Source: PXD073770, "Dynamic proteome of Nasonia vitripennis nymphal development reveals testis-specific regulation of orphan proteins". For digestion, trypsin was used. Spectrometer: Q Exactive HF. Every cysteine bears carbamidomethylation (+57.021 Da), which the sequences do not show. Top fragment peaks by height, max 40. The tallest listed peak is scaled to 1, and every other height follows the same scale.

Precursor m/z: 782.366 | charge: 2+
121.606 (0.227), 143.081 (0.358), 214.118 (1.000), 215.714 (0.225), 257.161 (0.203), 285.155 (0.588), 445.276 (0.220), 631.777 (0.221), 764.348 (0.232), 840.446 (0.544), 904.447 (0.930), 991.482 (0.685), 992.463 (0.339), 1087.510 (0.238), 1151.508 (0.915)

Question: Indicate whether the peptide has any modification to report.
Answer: Yes, record oxidation on M9.

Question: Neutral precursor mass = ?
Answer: 1562.717 Da, found by subtracting 1.00728 from the m/z and multiplying the difference by 2.

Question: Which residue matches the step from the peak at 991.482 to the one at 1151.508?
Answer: Between the peaks lies a gap of 160.026, matching cysteine (C) with carbamidomethylation, for which the residue mass is 160.031.

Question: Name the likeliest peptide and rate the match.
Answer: AAAAQCSPM[+15.9949]TNANIK (98%)

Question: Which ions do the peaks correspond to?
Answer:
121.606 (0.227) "unassigned", 143.081 (0.358) "b2", 214.118 (1.000) "b3", 215.714 (0.225) "unassigned", 257.161 (0.203) "a4", 285.155 (0.588) "b4", 445.276 (0.220) "y4", 631.777 (0.221) "y11-NH3++", 764.348 (0.232) "unassigned", 840.446 (0.544) "unassigned", 904.447 (0.930) "y8", 991.482 (0.685) "y9", 992.463 (0.339) "unassigned", 1087.510 (0.238) "y10-CH4SO", 1151.508 (0.915) "y10"